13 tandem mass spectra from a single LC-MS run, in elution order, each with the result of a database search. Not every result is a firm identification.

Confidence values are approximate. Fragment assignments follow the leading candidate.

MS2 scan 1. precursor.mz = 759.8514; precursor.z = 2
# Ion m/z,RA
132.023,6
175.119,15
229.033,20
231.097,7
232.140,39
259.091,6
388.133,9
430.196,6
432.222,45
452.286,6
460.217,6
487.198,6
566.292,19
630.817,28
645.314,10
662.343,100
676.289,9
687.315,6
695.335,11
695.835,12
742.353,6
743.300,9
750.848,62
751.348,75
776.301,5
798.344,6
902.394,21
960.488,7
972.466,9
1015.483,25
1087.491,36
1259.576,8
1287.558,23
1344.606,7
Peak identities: 175.119 [y1+] | 231.097 [a2+] | 232.140 [y2+] | 259.091 [b2+] | 388.133 [b3+] | 432.222 [y4+] | 460.217 [y8++] | 487.198 [b4+] | 566.292 [y10++] | 630.817 [y11++] | 676.289 [y6+] | 687.315 [b6+] | 695.335 [y12++] | 695.835 [y12++ isotope] | 750.848 [precursor-H2O++] | 751.348 [precursor-NH3++] | 902.394 [y8-NH3+] | 972.466 [b8+] | 1015.483 [y9-NH3+] | 1087.491 [b9+] | 1259.576 [a11+] | 1287.558 [b11+] | 1344.606 [b12+]
Sequences that fit:
#1 EEEVLSREDAEGR, 0.99
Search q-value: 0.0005 | Precursor neutral mass: 1517.688 Da

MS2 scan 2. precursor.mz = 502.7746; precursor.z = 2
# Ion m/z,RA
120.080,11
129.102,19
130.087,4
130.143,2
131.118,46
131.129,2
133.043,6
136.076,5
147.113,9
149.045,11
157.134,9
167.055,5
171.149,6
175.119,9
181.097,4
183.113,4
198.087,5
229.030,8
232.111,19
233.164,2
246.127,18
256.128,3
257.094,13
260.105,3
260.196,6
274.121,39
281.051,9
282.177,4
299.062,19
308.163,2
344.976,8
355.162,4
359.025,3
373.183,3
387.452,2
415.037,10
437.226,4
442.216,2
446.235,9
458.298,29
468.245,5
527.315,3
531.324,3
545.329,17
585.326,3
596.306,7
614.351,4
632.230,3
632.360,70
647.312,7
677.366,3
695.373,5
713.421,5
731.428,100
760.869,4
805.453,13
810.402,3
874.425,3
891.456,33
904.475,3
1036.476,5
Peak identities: 129.102 [y1-H2O+] | 130.087 [y1-NH3+] | 133.043 [imm. C(cam)] | 147.113 [y1+] | 232.111 [int C(cam)V-CO] | 246.127 [a2+] | 260.105 [int C(cam)V] | 260.196 [y2+] | 274.121 [b2+] | 437.226 [y8-H2O++] | 442.216 [b4-H2O+] | 446.235 [y8++] | 458.298 [y4+] | 527.315 [y5-H2O+] | 545.329 [y5+] | 614.351 [y6-H2O+] | 632.360 [y6+] | 713.421 [y7-H2O+] | 731.428 [y7+] | 874.425 [y8-NH3+] | 891.456 [y8+]
Sequences that fit:
#1 LC(cam)VSSPTIK, 0.99
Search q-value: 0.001 | Precursor neutral mass: 1003.535 Da

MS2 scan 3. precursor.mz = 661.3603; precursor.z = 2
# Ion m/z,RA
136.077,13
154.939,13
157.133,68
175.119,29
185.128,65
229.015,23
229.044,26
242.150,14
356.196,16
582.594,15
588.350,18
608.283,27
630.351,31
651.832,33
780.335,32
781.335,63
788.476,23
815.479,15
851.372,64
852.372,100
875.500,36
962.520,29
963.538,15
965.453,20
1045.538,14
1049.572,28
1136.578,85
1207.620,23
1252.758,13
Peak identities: 157.133 [a2+] | 175.119 [y1+] | 185.128 [b2+] | 242.150 [int LQ] | 588.350 [y5+] | 788.476 [y7+] | 875.500 [y8+] | 962.520 [y9+] | 1049.572 [y10+] | 1136.578 [y11+] | 1207.620 [y12+]
Sequences that fit:
#1 LASSSSSLQTAIR picked at isotope +1, 0.99
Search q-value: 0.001 | Precursor neutral mass: 1320.706 Da (M+1 peak)

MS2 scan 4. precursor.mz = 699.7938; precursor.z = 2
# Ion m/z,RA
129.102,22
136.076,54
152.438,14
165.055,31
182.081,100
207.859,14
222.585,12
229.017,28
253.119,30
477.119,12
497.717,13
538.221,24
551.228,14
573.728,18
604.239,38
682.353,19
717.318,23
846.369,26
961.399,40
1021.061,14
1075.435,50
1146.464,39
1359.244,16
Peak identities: 136.076 [imm. Y] | 182.081 [y1+] | 253.119 [y2+] | 538.221 [b9++] | 573.728 [b10++] | 604.239 [b5+] | 717.318 [b6+] | 846.369 [b7+] | 961.399 [b8+] | 1075.435 [b9+] | 1146.464 [b10+]
Sequences that fit:
#1 SSEYHLEDNAAY, 0.99
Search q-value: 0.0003 | Precursor neutral mass: 1397.573 Da

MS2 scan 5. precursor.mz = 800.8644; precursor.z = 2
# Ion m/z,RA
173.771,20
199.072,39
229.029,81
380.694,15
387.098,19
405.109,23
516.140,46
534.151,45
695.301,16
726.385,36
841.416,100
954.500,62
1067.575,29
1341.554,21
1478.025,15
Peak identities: 387.098 [b4-H2O+] | 405.109 [b4+] | 516.140 [b5-H2O+] | 534.151 [b5+] | 726.385 [y6+] | 841.416 [y7+] | 954.500 [y8+] | 1067.575 [y9+] | 1341.554 [b12+]
Sequences that fit:
#1 C(pyrocam)SSSELIDHQSNLK, 0.35
Precursor neutral mass: 1599.714 Da

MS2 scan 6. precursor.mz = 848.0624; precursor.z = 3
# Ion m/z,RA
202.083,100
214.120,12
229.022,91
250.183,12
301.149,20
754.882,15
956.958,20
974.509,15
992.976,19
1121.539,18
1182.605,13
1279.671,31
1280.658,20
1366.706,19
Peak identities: 202.083 [b2+] | 214.120 [int NV] | 301.149 [b3+] | 754.882 [y15++] | 956.958 [y19++] | 974.509 [y9+] | 1121.539 [y22++] | 1182.605 [y11+] | 1279.671 [y12+] | 1366.706 [y13+]
Sequences that fit:
#1 SNVEEADAAM(ox)AASPHAVDGNTVELK, 0.90
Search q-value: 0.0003 | Precursor neutral mass: 2541.165 Da

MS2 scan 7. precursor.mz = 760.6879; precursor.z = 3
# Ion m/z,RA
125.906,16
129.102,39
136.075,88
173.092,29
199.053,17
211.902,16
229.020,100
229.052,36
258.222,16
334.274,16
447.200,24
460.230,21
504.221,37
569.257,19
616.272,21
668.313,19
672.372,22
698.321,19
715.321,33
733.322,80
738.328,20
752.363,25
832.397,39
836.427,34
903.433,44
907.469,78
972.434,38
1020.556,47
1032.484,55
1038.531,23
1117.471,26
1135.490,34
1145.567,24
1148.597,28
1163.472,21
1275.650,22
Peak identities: 136.075 [imm. Y] | 447.200 [y4+] | 504.221 [y5+] | 569.257 [b5-H2O+] | 616.272 [b10-NH3++] | 715.321 [b6+] | 733.322 [y7+] | 832.397 [y8+] | 903.433 [y9+] | 972.434 [b8+] | 1032.484 [y10+] | 1117.471 [b9-H2O+] | 1135.490 [b9+] | 1145.567 [y11+]
Sequences that fit:
#1 EKEEAQQEYLEAVTQGHGAY, 0.90
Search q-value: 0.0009 | Precursor neutral mass: 2279.042 Da

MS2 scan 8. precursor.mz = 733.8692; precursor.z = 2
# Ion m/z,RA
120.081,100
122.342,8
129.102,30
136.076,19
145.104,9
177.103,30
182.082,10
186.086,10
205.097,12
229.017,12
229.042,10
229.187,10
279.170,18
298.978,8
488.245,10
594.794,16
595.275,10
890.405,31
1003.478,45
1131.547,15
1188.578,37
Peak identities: 120.081 [imm. F] | 177.103 [int GF-CO] | 186.086 [int QG] | 205.097 [int GF] | 279.170 [y2+] | 594.794 [b11++] | 890.405 [b8+] | 1003.478 [b9+] | 1131.547 [b10+] | 1188.578 [b11+]
Sequences that fit:
#1 KLSDQC(cam)TGLQGFL, 0.85
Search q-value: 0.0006 | Precursor neutral mass: 1465.724 Da

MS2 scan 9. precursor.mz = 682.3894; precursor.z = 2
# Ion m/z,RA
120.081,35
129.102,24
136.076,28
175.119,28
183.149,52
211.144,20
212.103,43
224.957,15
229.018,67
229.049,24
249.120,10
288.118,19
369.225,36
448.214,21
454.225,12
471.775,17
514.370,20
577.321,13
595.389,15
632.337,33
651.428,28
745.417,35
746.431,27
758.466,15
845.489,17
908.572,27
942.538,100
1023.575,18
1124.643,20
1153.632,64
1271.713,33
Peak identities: 136.076 [imm. Y] | 175.119 [y1+] | 183.149 [a2+] | 211.144 [b2+] | 212.103 [int PN] | 369.225 [y3+] | 471.775 [y8++] | 577.321 [y10++] | 595.389 [y5+] | 845.489 [y7+] | 942.538 [y8+] | 1153.632 [y10+]
Sequences that fit:
#1 PLPNPSYLLPPR, 0.99
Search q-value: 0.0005 | Precursor neutral mass: 1362.764 Da

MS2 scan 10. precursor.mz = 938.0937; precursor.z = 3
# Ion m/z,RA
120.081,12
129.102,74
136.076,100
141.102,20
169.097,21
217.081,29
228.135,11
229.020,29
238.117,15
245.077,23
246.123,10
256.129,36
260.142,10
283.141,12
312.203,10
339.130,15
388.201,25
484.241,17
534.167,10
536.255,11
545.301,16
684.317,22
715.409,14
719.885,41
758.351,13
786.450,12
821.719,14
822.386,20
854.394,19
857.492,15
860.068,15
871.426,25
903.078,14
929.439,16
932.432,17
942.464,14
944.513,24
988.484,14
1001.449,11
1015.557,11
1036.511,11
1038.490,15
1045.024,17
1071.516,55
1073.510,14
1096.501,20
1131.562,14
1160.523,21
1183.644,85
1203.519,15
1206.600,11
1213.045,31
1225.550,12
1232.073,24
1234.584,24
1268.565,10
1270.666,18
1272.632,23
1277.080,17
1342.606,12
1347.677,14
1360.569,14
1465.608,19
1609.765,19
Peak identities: 120.081 [imm. F] | 136.076 [imm. Y] | 141.102 [int AP-CO] | 169.097 [int AP] | 217.081 [y2-H2O+] | 245.077 [int N(deam)E] | 260.142 [b2+] | 388.201 [b4+] | 484.241 [int PESGL] | 534.167 [y5-H2O+] | 536.255 [b11++] | 758.351 [b8+] | 854.394 [b9-NH3+] | 871.426 [b9+] | 929.439 [b17-NH3++] | 932.432 [precursor-NH3+++] | 942.464 [b10+] | 988.484 [b18++] | 1036.511 [b19-NH3++] | 1045.024 [b19++] | 1071.516 [b11+] | 1203.519 [y11+] | 1213.045 [y22++] | 1232.073 [b23++] | 1234.584 [b12+] | 1268.565 [y24-NH3++] | 1277.080 [y24++] | 1342.606 [y25++] | 1347.677 [b13+] | 1465.608 [y13+] | 1609.765 [b15+]
Sequences that fit:
#1 KMGAPESGLAEYLFDKHTLGDSDN(deam)ES, 0.95
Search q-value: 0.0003 | Precursor neutral mass: 2811.259 Da

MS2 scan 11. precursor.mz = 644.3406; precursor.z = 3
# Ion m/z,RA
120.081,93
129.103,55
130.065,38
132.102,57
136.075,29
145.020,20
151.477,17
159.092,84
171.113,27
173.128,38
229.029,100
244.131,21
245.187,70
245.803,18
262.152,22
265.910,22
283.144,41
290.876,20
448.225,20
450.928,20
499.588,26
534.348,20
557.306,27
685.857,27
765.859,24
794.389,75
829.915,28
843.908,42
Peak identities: 132.102 [y1+] | 136.075 [imm. Y] | 159.092 [imm. W] | 244.131 [b2+] | 245.187 [y2+] | 557.306 [b10++] | 685.857 [b12++] | 765.859 [b13++] | 794.389 [b14++] | 843.908 [b15++]
Sequences that fit:
#1 KDPYGKPVDIWAC(cam)GVIL, 0.45
#2 KDPYGKPVDLWAC(cam)GVIL, 0.45
Precursor neutral mass: 1930.000 Da

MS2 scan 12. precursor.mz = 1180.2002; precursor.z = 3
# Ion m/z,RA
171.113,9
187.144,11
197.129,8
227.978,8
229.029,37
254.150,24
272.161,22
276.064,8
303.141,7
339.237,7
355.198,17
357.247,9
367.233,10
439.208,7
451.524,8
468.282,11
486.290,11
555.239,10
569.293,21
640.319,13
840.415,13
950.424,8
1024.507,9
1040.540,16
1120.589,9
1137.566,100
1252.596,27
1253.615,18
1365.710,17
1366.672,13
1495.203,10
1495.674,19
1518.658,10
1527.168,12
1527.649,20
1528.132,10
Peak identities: 171.113 [b2+] | 254.150 [b3-H2O+] | 272.161 [b3+] | 303.141 [y2+] | 367.233 [b4-H2O+] | 468.282 [b5-H2O+] | 486.290 [b5+] | 555.239 [int PDGADV] | 569.293 [y10++] | 640.319 [y5+] | 840.415 [y7+] | 1040.540 [b11+] | 1137.566 [y10+] | 1252.596 [y11+] | 1518.658 [b28++] | 1527.168 [y27++]
Sequences that fit:
#1 LGTITPDGADVYSYDEDDM(ox)VLDPSLAEHLSHF, 0.85
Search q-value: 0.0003 | Precursor neutral mass: 3537.579 Da

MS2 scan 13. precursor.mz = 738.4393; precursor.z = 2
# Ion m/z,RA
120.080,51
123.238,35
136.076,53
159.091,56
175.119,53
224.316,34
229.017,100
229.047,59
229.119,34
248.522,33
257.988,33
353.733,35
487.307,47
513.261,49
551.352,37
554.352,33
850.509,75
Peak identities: 175.119 [y1+] | 229.119 [b2+] | 487.307 [y4+] | 513.261 [b5+] | 850.509 [y7+]
Sequences that fit:
#1 DLGNLIIHILQAR, 0.40
Precursor neutral mass: 1474.864 Da

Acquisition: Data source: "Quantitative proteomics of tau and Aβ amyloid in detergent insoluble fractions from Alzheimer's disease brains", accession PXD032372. organism=Homo sapiens. Conditions of this sample: material: frontal cortex; clinical group: Alzheimer's disease. Proteins were cut into peptides with trypsin. Mass spectrometer: Orbitrap Eclipse. Fragmentation method: HCD.